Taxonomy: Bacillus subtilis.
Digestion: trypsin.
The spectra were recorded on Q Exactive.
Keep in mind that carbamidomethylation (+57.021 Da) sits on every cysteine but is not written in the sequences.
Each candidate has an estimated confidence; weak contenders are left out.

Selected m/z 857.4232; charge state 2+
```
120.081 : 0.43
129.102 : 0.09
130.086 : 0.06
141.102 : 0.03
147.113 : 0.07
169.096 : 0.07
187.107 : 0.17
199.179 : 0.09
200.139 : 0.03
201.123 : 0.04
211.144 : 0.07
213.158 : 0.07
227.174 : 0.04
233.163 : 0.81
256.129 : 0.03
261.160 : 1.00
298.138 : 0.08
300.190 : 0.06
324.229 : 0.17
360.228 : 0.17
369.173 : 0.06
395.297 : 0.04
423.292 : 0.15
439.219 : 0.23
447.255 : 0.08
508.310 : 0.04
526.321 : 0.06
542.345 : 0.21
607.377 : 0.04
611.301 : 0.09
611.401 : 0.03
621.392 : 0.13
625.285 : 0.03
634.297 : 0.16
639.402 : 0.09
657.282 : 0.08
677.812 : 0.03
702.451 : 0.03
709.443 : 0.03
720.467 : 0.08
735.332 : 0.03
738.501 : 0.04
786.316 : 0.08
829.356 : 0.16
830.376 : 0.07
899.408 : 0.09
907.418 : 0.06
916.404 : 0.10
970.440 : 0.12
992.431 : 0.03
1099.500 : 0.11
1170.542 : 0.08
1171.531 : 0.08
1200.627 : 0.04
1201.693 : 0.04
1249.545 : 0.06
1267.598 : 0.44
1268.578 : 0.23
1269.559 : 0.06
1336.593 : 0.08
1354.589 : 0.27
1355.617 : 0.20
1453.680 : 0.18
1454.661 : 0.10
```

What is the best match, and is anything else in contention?
FLVSPAEALEW(diox)YEK
Chance of being right: 0.90
Other contenders: none close

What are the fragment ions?
* 147.113 = y1 +K
* 439.219 = y3 +YE
* 657.282 = y4 +W(diox)
* 786.316 = y5 +E
* 899.408 = y6 +L
* 970.440 = y7 +A
* 1099.500 = y8 +E
* 1170.542 = y9 +A
* 1267.598 = y10 +P
* 634.297 = y10++
* 677.812 = y11++ +S
* 1453.680 = y12 +V
* 261.160 = b2 +FL
* 360.228 = b3 +V
* 447.255 = b4 +S
* 129.102 = y1-H2O
* 130.086 = y1-NH3
* 625.285 = y10-H2O++
* 1336.593 = y11-H2O
* 233.163 = a2
* 141.102 = internal PA-CO
* 169.096 = internal PA
* 187.107 = internal VS
* 213.158 = internal LV
* 256.129 = internal SPA
* 298.138 = internal PAE
* 300.190 = internal LVS
* 611.301 = internal PAEALE
* 120.081 = Imm-F

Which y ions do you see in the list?
y1, y3, y4, y5, y6, y7, y8, y9, y10, y11 and y12.

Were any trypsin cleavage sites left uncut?
No missed sites.

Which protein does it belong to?
Uncharacterized protein YxbC (yxbC, P46327), residues 81 to 94.